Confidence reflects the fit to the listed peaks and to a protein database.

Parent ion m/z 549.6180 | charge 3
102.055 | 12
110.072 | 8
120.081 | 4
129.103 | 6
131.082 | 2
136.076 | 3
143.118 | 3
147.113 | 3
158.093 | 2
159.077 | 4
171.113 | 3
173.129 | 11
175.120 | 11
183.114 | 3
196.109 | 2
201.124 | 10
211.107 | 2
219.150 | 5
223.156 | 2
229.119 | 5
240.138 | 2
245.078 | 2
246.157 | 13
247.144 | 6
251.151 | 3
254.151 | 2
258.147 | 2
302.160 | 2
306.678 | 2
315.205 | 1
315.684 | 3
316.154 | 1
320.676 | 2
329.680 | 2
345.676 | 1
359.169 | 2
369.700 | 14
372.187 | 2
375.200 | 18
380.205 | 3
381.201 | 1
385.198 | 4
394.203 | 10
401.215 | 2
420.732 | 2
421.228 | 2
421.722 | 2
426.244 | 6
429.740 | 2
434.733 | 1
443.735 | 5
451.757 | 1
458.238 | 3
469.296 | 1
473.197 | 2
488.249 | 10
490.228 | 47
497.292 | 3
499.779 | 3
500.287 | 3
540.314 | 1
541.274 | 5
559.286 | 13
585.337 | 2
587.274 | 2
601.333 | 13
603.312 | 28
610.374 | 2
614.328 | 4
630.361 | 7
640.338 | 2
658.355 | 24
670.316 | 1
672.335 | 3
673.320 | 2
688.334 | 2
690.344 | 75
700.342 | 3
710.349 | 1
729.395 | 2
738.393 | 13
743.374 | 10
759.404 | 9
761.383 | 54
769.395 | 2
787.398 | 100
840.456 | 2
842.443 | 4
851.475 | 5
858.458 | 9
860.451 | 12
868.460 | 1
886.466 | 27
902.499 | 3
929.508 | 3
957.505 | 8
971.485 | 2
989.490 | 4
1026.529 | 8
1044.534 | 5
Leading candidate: SDRVTVEVASLDEAR - confident
Mods: none
Molecular formula: C67H115N21O27
Calculated monoisotopic mass: 1645.8271 Da
Error: +3.1 ppm
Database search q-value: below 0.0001
Protein: Predicted 3-dehydroquinate synthase (DVU_0461, Q72EV7)
Organism: Nitratidesulfovibrio vulgaris
Precursor neutral mass: 1645.832 Da
Order not fixed by the main ion series: S1-R3
Fragment assignments: 102.055 is imm E, 131.082 is internal AS-CO, 143.118 is internal VA-CO, 158.093 is y1-NH3+, 159.077 is internal AS, 171.113 is internal VA, 173.129 is internal VT-CO, 175.120 is y1+, 183.114 is internal VT-H2O, 201.124 is internal VT, 211.107 is internal VE-H2O, 229.119 is internal VE, 245.078 is internal DE, 246.157 is y2+, 258.147 is internal VAS, 302.160 is y5++, 316.154 is internal SLD, 320.676 is b6-H2O++, 329.680 is b6++, 345.676 is y6++, 359.169 is b3+, 372.187 is y7-H2O++, 375.200 is y3+, 385.198 is b7-H2O++, 394.203 is b7++, 421.722 is y8-H2O++, 434.733 is b8-H2O++, 443.735 is b8++, 458.238 is b4+, 473.197 is y4-NH3+, 490.228 is y4+, 541.274 is b5-H2O+, 559.286 is b5+, 603.312 is y5+, 630.361 is a6+, 640.338 is b6-H2O+, 658.355 is b6+, 672.335 is y6-H2O+, 673.320 is y6-NH3+, 690.344 is y6+, 743.374 is y7-H2O+, 759.404 is a7+, 761.383 is y7+, 769.395 is b7-H2O+, 787.398 is b7+, 842.443 is y8-H2O+, 860.451 is y8+, 868.460 is b8-H2O+, 886.466 is b8+, 929.508 is a9+, 957.505 is b9+, 971.485 is y9-H2O+, 989.490 is y9+, 1026.529 is b10-H2O+, 1044.534 is b10+

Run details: The study's record names Nitratidesulfovibrio vulgaris str. Hildenborough and Methanococcus maripaludis S2. The peptides result from digestion with trypsin. Instrument = Orbitrap Exploris 480; fragmentation = HCD.